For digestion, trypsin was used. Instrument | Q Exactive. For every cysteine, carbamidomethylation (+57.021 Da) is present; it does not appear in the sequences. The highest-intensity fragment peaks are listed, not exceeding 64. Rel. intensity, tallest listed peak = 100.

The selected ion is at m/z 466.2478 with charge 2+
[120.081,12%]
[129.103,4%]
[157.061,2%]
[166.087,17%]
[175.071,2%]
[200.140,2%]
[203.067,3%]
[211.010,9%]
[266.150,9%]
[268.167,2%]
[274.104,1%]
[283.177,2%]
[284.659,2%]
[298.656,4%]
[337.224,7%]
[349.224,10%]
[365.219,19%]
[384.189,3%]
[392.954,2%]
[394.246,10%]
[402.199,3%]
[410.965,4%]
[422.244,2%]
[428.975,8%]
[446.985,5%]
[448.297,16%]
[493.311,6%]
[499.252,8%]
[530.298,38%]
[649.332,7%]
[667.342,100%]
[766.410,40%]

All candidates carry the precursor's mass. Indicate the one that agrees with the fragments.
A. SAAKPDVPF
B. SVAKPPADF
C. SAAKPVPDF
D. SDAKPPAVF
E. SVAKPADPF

D fits best.

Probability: 99%
Peak annotations: y1 (166.087), y5 (530.298), y7(2+) (365.219), b2 (203.067), b3 (274.104), b4 (402.199), b5 (499.252), b6(2+) (298.656), b7 (667.342), b8 (766.410), b4-H2O (384.189), b7-H2O (649.332), a2 (175.071), int(AK) (200.140), int(PPA) (266.150), int(PAV) (268.167), int(AKPP) (394.246), F immonium (120.081)